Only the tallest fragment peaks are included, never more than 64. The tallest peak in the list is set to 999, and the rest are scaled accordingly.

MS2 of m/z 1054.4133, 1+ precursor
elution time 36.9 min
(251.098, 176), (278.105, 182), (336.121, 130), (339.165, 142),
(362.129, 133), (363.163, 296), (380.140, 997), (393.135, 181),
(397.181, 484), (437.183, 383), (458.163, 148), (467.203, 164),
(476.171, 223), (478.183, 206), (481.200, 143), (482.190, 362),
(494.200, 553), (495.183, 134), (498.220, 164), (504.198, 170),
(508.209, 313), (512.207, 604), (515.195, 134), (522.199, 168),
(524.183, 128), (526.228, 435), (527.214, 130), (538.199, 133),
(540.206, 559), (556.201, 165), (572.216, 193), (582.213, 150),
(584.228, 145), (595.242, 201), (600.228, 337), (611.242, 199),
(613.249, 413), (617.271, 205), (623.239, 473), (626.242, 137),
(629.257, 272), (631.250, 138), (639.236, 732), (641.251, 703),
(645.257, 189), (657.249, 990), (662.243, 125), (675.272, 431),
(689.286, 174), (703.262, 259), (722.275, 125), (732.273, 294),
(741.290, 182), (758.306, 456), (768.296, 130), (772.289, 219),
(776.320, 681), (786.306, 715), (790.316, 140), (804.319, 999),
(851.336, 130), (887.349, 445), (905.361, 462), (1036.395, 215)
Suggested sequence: TYDYGGFTM (confidence 0.99)
Precursor error: -5.0 ppm
Matched intensity: 51%
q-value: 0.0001
Source protein: Heterogeneous nuclear ribonucleoprotein K (HNRNPK, P61978)
Location: 233-241
Stretches of unproven order: T1-Y2
Explained peaks:
mz,ion
251.10,y2
512.21,y5
675.27,y6
790.32,y7
380.14,b3
600.23,b5
657.25,b6
804.32,b7
905.36,b8
437.18,y4-H2O
494.20,y5-H2O
772.29,y7-H2O
582.21,b5-H2O
639.24,b6-H2O
786.31,b7-H2O
887.35,b8-H2O
629.26,a6
776.32,a7
1036.40,prec-H2O
336.12,int(DYG)
363.16,int(GGFT)
393.14,int(DYGG)

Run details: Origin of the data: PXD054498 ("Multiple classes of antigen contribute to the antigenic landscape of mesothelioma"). Sample organism: Homo sapiens. Enzyme field: none; sample not digested. The measurements were made on Bruker Daltonics timsTOF series.